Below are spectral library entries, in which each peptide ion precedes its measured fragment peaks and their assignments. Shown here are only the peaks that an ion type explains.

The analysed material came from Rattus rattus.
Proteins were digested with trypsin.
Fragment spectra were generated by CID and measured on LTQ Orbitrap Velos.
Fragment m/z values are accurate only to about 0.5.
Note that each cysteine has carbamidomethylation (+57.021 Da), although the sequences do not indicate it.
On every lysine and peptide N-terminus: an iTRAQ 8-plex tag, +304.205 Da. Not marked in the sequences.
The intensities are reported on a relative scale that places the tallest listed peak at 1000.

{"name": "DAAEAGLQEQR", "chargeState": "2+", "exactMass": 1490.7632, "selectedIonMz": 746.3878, "masses": [286.24,303.22,420.26,421.29,432.21,463.35,491.22,560.32,562.27,563.38,656.45,663.37,673.37,691.41,692.46,762.36,763.54,801.46,802.48,819.53,820.58,912.51,930.50,931.51,932.58,933.49,1001.55,1002.55,1054.61,1055.53,1056.44,1060.56,1061.59,1072.60,1073.60,1317.68,1318.68], "heights": [36,254,969,92,31,45,199,113,239,45,37,64,119,384,135,158,41,539,176,138,36,59,303,118,142,50,353,116,23,31,23,107,39,1000,458,45,23], "ann": ["y2-NH3","y2","b1","b1 isotope","y3","a2","b2","y4","b3","b3 isotope","y5-NH3","a4","y5 or b4-H2O","b4","b4 isotope","b5","b5 isotope","y7","y7 isotope","b6","b6 isotope","y8-H2O","y8","y8 isotope","b7","b7 isotope","y9","y9 isotope","y10-H2O","y10-NH3","y10-NH3 isotope","b8","b8 isotope","y10","y10 isotope","b10","b10 isotope"]}
Confidence: 99%

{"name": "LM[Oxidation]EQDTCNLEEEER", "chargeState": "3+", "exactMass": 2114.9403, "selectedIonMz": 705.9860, "masses": [304.36,415.38,418.43,419.39,433.26,562.24,563.30,565.43,666.52,673.34,674.47,804.50,822.54,823.55,918.60,919.42,937.55,1038.64,1039.74,1078.70,1198.59], "heights": [276,126,515,122,300,1000,189,484,50,488,265,203,365,93,280,109,69,223,77,111,66], "ann": ["y2","y3-H2O","b1","b1 isotope","y3","y4","y4 isotope","b2","a3","y5-H2O","y5-H2O isotope","y6","b4","b4 isotope","y7","y7 isotope","b5","b6","b6 isotope","y8","b7"]}
Confidence: 99%

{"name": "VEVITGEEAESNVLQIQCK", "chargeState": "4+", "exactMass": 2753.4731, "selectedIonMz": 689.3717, "masses": [306.24,370.33,404.36,426.78,451.36,452.30,490.81,533.31,547.46,581.39,593.43,611.40,612.37,617.01,632.47,633.47,654.07,716.03,721.47,722.43,723.52,725.12,739.48,740.49,745.57,746.52,762.17,773.13,781.97,797.72,831.68,846.63,847.62,852.57,853.69,862.24,903.64,926.73,943.16,952.16,955.28,980.62,1005.83,1008.86,1032.69,1033.65,1093.57,1161.68], "heights": [57,122,135,109,423,74,109,229,313,338,89,1000,252,360,561,160,397,57,69,155,54,145,471,105,828,256,461,101,70,551,899,391,142,313,147,315,144,149,116,143,469,129,309,203,136,67,81,119], "ann": ["y2 2+","y3 2+","b1","y4 2+","y1","y1 isotope","y5 2+","b2","y6 2+","b8 2+","y2-H2O","y2","y2 isotope","b9 2+","b3","b3 isotope","y8 2+","b11-H2O 2+","y3-H2O","y3-NH3","y3-NH3 isotope","b11 2+","y3","y3 isotope","b4","b4 isotope","y10 2+","b12-H2O 2+","b12 2+","y11 2+","b13 2+","b5","b5 isotope","y4","y4 isotope","y12 2+","b6","y13 2+","b15-H2O 2+","b15 2+","y14 2+","y5","y15 2+","b16 2+","b7","b7 isotope","y6","b8"]}
Confidence: 99%

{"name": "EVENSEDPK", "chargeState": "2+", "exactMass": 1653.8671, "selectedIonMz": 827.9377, "masses": [434.34,435.37,451.37,530.34,533.32,548.37,549.37,662.43,663.43,776.51,792.48,992.59,1089.50,1090.53,1091.57,1107.54,1108.48,1221.75,1222.72], "heights": [83,12,75,48,36,812,128,48,20,36,23,56,53,54,15,1000,378,41,18], "ann": ["b1","b1 isotope","y1","y2-H2O","b2","y2","y2 isotope","b3","y3","b4","y4","b6","b7-H2O","b7-NH3","b7-NH3 isotope","b7","b7 isotope","y8","y8 isotope"]}
Confidence: 99%

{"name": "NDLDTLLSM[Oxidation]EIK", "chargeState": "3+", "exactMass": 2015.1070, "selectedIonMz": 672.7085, "masses": [419.36,451.45,452.44,464.47,479.91,489.01,520.93,534.32,545.42,564.49,565.49,589.06,629.41,647.44,675.55,693.55,694.60,718.10,727.15,762.49,763.49,783.70,840.48,841.56,845.56,863.55,864.58,909.60,927.63,928.63,958.60,976.61,977.62,1040.67,1041.67,1071.65,1089.66,1090.63,1176.68,1177.64], "heights": [37,1000,136,94,179,109,69,66,141,483,101,89,29,56,53,293,70,120,446,98,34,150,158,38,123,188,50,33,242,85,68,408,159,54,31,26,562,212,107,51], "ann": ["b1","y1","y1 isotope","y5 2+","b6-H2O 2+","b6 2+","y6 2+","b2","b7 2+","y2","y2 isotope","b8 2+","b3-H2O","b3","y3-H2O","y3","y3 isotope","b10-H2O 2+","b10 2+","b4","b4 isotope","b11 2+","y4","y4 isotope","b5-H2O","b5","b5 isotope","y5-H2O","y5","y5 isotope","b6-H2O","b6","b6 isotope","y6","y6 isotope","b7-H2O","b7","b7 isotope","b8","b8 isotope"]}
Confidence: 99%

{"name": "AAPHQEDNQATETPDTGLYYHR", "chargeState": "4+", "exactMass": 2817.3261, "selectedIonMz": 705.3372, "masses": [312.31,376.34,377.38,447.37,448.39,451.38,455.34,475.26,476.34,561.38,638.32,639.44,648.59,653.43,676.37,681.48,725.61,733.53,751.51,799.28,808.48,840.63,849.65,883.57,1024.68,1053.64,1121.65,1122.63], "heights": [162,537,82,1000,134,80,121,451,143,471,973,369,833,172,508,97,283,370,146,420,680,310,516,112,142,109,796,679], "ann": ["y2","b1","b1 isotope","b2","b2 isotope","y11 3+","y7 2+","y3","y3 isotope","y9 2+","y4","y4 isotope","b9 2+","a4","y11 2+","b4","b11-H2O 2+","y5-H2O","y5","b12 2+","y6","b13-H2O 2+","b13 2+","y15 2+","y8","b7","y9","y9 isotope"]}
Confidence: 99%